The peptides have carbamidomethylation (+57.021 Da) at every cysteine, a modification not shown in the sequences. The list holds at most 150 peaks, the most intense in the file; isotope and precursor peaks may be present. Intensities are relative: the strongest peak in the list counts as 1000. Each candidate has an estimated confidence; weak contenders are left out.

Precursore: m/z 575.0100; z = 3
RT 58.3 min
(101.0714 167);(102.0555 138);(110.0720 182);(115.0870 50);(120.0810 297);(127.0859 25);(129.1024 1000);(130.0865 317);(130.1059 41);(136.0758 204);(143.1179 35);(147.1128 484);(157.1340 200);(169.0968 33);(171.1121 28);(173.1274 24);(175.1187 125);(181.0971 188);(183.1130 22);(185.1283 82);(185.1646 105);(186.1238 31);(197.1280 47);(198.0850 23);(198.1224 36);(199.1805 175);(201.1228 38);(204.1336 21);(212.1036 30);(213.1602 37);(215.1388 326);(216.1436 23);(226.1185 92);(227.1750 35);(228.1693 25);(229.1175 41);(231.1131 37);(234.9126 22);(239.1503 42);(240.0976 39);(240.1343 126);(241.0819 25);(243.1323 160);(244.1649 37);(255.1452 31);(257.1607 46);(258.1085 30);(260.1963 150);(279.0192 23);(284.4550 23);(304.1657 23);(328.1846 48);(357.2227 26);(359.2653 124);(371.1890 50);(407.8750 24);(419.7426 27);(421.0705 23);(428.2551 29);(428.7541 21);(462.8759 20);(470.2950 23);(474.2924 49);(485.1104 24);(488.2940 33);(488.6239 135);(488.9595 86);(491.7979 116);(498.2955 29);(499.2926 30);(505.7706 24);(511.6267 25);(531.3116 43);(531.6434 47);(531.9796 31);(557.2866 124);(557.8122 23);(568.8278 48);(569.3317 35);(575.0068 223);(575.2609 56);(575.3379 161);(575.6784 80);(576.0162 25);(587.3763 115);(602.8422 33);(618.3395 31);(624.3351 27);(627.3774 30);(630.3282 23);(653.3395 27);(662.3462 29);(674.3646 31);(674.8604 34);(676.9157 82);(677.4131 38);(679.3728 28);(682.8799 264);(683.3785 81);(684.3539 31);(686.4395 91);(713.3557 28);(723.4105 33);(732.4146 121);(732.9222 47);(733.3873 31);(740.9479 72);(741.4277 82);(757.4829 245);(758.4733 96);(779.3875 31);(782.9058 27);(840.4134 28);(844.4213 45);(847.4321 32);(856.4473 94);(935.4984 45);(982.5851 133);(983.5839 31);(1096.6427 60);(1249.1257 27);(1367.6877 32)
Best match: LEQKKNPQAVLDVLK
Est. probability: 0.99
Elemental formula: C77H135N21O23; Theoretical neutral mass: 1722.0040 Da; Share of listed intensity explained: 55%
Labelled peaks: 147.1128 is y1 | 260.1963 is y2 | 359.2653 is y3 | 474.2924 is y4 | 587.3763 is y5 | 686.4395 is y6 | 757.4829 is y7 | 982.5851 is y9 | 491.7979 is y9^2 | 1096.6427 is y10 | 676.9157 is y12^2 | 740.9479 is y13^2 | 243.1323 is b2 | 371.1890 is b3 | 499.2926 is b4 | 627.3774 is b5 | 741.4277 is b6 | 419.7426 is b7^2 | 568.8278 is b10^2 | 682.8799 is b12^2 | 732.4146 is b13^2 | 129.1024 is y1-18 | 130.0865 is y1-17 | 723.4105 is b6-18 | 674.3646 is b12-17^2 | 215.1388 is a2 | 575.0068 is precursor^3 | 328.1846 is internal VLD | 624.3351 is internal PQAVLD | 101.0714 is Q immonium | 102.0555 is E immonium | 130.1059 is y1-18 isotope | 216.1436 is a2 isotope | 569.3317 is b10^2 isotope | 575.3379 is precursor^3 isotope | 674.8604 is b12-17^2 isotope | 677.4131 is y12^2 isotope | 683.3785 is b12^2 isotope | 732.9222 is b13^2 isotope | 983.5839 is y9 isotope

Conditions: The sample under study is from Homo sapiens. The sample: material: peripheral blood mononuclear cells; treatment: inflammatory stimulation plus dexamethasone; extract: cytoplasmic proteins. Proteins were cut into peptides with trypsin. Fragmented by HCD.